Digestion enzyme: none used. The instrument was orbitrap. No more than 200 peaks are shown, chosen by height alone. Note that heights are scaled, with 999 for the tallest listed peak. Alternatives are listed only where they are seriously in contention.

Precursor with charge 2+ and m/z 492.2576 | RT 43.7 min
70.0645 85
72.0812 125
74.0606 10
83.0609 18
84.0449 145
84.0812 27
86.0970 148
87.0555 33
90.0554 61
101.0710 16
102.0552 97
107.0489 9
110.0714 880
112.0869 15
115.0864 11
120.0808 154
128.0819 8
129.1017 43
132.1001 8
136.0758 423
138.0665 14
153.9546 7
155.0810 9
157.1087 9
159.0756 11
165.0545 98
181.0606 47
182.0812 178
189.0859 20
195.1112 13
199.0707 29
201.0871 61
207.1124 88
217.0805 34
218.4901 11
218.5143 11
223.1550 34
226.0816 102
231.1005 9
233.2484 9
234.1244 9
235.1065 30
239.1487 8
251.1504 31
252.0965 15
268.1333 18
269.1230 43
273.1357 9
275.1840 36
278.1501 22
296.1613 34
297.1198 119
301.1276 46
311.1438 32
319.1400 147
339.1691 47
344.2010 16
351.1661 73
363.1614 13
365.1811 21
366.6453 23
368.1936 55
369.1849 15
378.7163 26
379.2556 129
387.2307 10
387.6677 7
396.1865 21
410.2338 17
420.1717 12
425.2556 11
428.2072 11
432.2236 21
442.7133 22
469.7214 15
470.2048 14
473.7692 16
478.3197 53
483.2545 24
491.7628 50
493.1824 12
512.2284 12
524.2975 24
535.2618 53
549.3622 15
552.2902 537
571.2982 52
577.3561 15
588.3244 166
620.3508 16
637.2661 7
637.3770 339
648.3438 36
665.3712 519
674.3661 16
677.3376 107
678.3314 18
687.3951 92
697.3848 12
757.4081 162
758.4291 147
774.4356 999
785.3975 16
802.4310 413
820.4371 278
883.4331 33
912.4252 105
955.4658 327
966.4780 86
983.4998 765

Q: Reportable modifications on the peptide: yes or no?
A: Yes, this peptide has cyclisation to pyroglutamate on the N-terminus.

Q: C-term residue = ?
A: Tyrosine [Y].

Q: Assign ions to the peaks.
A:
y1 182.08
y2 319.14
y3 432.22
y4 588.32
y5 687.40
y5^2 344.20
y6 758.43
b2 226.08
b3 297.12
b4 396.19
b5 552.29
b6 665.37
b7 802.43
y2-H2O 301.13
y4-NH3 571.30
b5-NH3 535.26
b5-NH3^2 268.13
b6-NH3 648.34
b7-NH3 785.40
a1 84.04
a3 269.12
a4 368.19
a5 524.30
a6 637.38
a7 774.44
precursor-H2O^2 483.25
precursor 983.50
internal-LH-CO 223.16
internal-LH 251.15
V immonium 72.08
L/I immonium 86.10
N immonium 87.06
Q immonium 101.07
H immonium 110.07
R-NH3 immonium 112.09
Y immonium 136.08

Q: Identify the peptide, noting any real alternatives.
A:
#1 [Gln->pyro-Glu]-QNAVRLHY (99%)

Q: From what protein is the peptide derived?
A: Catenin beta-1 (CTNNB1, P35222), residues 482 to 489.